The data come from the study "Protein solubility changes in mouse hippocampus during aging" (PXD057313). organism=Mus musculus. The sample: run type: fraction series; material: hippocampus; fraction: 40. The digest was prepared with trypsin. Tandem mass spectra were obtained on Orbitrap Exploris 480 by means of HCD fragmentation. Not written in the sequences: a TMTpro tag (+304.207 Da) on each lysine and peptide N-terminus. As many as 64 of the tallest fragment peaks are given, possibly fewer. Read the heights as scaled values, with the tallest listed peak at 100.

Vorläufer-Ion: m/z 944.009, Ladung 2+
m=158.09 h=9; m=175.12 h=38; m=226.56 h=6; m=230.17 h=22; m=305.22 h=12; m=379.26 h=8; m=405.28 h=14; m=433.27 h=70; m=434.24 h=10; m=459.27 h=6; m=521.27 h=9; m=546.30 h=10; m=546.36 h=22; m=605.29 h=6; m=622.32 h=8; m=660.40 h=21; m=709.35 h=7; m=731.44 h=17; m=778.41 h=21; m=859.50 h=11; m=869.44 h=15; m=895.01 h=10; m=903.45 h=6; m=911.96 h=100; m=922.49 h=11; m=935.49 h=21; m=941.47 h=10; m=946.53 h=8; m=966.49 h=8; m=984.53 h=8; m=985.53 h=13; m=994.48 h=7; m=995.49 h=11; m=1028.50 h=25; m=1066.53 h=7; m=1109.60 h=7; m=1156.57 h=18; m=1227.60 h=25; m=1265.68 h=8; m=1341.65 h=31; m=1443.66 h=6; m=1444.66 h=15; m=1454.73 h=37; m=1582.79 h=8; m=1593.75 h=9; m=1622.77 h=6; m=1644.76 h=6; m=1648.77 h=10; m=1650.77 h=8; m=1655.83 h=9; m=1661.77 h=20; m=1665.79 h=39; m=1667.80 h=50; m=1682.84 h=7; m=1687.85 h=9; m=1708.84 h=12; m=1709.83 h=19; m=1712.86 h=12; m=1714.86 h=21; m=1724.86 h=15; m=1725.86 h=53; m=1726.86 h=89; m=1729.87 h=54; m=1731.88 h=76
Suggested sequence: QLNAQSYGVTSSTAR
Estimated confidence: very likely, 90%
Mods: only the fixed ones | Bond coverage: 11 of 14 | From protein: Nuclear pore complex protein Nup153 (Nup153, E9Q3G8) | Location: 296-310 | Organism: Mus musculus | Order not fixed by the main ion series: G8-V9, S12-A14
Annotation:
158.09,y1-NH3
175.12,y1
305.22,cleaved tag
405.28,a1
433.27,b1
434.24,y4
521.27,y5
546.36,b2
605.29,y6-NH3
622.32,y6
660.40,b3
731.44,b4
778.41,y8
859.50,b5
935.49,precursor-NH3++
941.47,y9
946.53,b6
1028.50,y10
1109.60,b7
1156.57,y11
1227.60,y12
1265.68,b9
1341.65,y13
1454.73,y14